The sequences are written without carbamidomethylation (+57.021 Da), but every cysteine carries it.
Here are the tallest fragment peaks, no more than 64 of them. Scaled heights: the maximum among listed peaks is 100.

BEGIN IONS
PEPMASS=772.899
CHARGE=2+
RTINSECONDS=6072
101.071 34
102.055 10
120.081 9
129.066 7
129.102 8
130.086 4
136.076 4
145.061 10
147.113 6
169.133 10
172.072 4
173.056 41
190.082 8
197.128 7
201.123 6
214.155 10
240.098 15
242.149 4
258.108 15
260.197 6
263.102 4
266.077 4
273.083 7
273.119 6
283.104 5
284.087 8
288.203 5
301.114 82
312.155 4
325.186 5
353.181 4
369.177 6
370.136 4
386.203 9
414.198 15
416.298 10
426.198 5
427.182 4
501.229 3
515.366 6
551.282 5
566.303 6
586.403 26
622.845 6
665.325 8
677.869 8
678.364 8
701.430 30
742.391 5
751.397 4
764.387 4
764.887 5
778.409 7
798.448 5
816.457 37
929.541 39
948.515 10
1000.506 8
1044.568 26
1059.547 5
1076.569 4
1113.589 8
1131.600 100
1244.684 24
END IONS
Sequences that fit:
1. (carb)-EQISDIDDAVRKL: 0.99
Mods: carbamylation on the N-terminus
Formula: C64H109N19O25
Bonds covered: 11 of 12
Measured neutral mass: 1543.783 Da
Matched peaks:
101.071,imm Q
102.055,imm E
145.061,a1
173.056,b1
201.123,int. IS
214.155,int. QI-CO
242.149,int. QI
260.197,y2
273.119,a2
283.104,b2-H2O
284.087,b2-NH3
301.114,b2
386.203,a3
414.198,b3
416.298,y3
501.229,b4
515.366,y4
566.303,y10^2+
586.403,y5
622.845,y11^2+
677.869,y12-H2O^2+
678.364,y12-NH3^2+
701.430,y6
764.387,p-NH3^2+
764.887,p-NH3^2+ iso1
798.448,y7-H2O
816.457,y7
929.541,y8
1044.568,y9
1113.589,y10-H2O
1131.600,y10
1244.684,y11

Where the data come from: Source organism: Homo sapiens. Conditions of this sample: material: T lymphocyte nuclei; extract: TiO2 phosphopeptide enrichment; silac mix: resting vs IL-2 stimulated 5 min. These are HCD spectra.